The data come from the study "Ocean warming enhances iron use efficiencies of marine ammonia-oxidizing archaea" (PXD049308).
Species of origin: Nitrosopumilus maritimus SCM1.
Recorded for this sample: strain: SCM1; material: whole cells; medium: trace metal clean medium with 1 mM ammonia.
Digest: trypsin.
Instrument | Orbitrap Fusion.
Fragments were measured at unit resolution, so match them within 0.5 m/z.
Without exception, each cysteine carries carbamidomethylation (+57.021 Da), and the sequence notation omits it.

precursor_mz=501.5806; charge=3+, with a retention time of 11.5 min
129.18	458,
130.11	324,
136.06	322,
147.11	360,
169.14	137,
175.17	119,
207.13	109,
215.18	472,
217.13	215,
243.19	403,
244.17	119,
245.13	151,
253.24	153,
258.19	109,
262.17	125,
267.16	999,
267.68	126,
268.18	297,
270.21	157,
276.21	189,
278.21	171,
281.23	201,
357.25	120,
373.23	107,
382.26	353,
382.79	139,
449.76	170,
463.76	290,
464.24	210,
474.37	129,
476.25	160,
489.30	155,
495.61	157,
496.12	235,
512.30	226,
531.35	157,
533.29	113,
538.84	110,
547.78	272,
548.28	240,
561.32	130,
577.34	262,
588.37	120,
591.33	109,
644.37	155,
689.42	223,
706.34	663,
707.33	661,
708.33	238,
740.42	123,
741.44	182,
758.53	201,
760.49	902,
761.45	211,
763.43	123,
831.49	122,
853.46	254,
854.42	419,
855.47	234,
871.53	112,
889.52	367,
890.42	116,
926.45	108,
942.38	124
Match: LRPGHSDYPAMMK
Conf.: 99%
Modified residues: none
Elemental formula: C65H103N19O18S2
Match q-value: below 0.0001
Source protein: Chorismate synthase (aroC, A9A230)
Position in protein: 103-115
Species: Nitrosopumilus maritimus
Order not fixed by the main ion series: L1-R2, P3-H5, S6-D7
Peak labels:
147.11,y(1)
278.21,y(2)
577.34,y(5)
740.42,y(6)
942.38,y(8)
270.21,b(2)
561.32,b(5)
281.23,b(5)^2
763.43,b(7)
382.26,b(7)^2
926.45,b(8)
463.76,b(8)^2
512.30,b(9)^2
547.78,b(10)^2
129.18,y(1)-18
253.24,b(2)-17
136.06,Y immonium